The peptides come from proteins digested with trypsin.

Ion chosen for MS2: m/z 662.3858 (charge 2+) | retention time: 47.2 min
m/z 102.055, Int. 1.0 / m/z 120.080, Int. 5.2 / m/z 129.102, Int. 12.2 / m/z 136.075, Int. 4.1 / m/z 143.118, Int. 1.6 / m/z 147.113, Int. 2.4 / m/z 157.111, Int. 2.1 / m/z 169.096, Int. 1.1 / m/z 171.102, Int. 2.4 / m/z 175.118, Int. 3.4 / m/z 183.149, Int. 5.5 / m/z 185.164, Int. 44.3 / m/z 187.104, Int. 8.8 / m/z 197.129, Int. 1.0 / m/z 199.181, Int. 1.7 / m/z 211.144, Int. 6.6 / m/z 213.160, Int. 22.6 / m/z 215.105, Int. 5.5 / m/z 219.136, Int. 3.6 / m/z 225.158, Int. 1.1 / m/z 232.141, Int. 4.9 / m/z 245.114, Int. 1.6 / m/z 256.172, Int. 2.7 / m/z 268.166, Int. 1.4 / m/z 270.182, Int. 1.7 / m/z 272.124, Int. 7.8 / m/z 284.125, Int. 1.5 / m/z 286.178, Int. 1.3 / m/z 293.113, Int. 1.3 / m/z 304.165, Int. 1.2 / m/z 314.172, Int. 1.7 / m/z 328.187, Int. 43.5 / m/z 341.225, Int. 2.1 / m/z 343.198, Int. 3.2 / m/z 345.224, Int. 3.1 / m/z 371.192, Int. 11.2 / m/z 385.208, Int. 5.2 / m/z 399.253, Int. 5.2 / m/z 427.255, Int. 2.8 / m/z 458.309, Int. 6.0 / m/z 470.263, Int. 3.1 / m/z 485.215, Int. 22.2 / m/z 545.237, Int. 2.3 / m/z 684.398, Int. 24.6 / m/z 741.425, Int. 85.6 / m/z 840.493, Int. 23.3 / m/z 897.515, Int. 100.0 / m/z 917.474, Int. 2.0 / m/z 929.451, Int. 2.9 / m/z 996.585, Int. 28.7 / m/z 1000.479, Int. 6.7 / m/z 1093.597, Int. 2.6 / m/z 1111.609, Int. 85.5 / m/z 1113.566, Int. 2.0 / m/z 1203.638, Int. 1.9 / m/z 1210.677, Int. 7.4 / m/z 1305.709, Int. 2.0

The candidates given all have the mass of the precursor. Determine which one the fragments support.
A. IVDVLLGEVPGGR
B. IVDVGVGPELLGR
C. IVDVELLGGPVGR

Answer: B
How many b and y ions match? 9 for A, 14 for B and 9 for C.

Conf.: 99%
Annotated peaks: 102.055 = Imm-E, 175.118 = y1, 185.164 = a2, 213.160 = b2, 232.141 = y2, 272.124 = internal DVG, 284.125 = internal GPE, 314.172 = internal VDV, 328.187 = b3, 345.224 = y3, 371.192 = internal VDVG, 427.255 = b4, 458.309 = y4, 684.398 = y6, 741.425 = y7, 840.493 = y8, 897.515 = y9, 996.585 = y10, 1093.597 = y11-18, 1111.609 = y11, 1210.677 = y12